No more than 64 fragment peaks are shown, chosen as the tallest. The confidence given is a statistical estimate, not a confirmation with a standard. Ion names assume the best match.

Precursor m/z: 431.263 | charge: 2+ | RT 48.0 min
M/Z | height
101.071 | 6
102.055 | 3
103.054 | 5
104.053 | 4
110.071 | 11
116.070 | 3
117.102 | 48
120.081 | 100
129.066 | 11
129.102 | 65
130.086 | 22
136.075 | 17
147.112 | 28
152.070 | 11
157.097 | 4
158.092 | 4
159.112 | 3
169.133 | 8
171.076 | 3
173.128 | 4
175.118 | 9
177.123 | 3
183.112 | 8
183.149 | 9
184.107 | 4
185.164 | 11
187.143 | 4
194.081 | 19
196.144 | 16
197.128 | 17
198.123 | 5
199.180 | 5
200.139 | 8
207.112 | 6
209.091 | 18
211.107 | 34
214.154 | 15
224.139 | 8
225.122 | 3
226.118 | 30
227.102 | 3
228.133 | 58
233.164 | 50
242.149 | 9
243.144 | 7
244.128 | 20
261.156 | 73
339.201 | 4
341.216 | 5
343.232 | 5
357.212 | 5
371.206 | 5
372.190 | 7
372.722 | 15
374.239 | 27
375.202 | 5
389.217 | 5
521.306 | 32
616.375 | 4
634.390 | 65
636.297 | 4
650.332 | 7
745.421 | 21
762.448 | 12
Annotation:
| m/z | ion |
|---|---|
| 147.112 | y1 +K |
| 261.156 | y2 +N |
| 374.239 | y3 +L |
| 521.306 | y4 +F |
| 634.390 | y5 +I |
| 762.448 | y6 +Q |
| 228.133 | b2 +VQ |
| 341.216 | b3 +I |
| 129.102 | y1-H2O |
| 130.086 | y1-NH3 |
| 243.144 | y2-H2O |
| 244.128 | y2-NH3 |
| 357.212 | y3-NH3 |
| 745.421 | y6-NH3 |
| 211.107 | b2-NH3 |
| 200.139 | a2 |
| 214.154 | int. QI-CO |
| 242.149 | int. QI |
| 375.202 | int. FLN |
| 389.217 | int. QIF |
| 101.071 | imm. Q |
| 120.081 | imm. F |
Match: VQIFLNK
ID confidence: near certain
Other candidates: none in contention
Modified residues: none
Chemical formula: C41H68N10O10
Cleavages seen: 6 of 6
Species: Brugia malayi
Measured neutral mass: 860.511 Da

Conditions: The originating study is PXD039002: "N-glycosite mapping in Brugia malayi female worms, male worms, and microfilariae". The sample originates from Brugia malayi. Conditions of this sample: material: microfilariae; time: microfilariae; treatment: PNGase F deglycosylation in 18O water; extract: total tryptic peptides (no enrichment). Protease: trypsin. These are HCD spectra acquired on Q Exactive.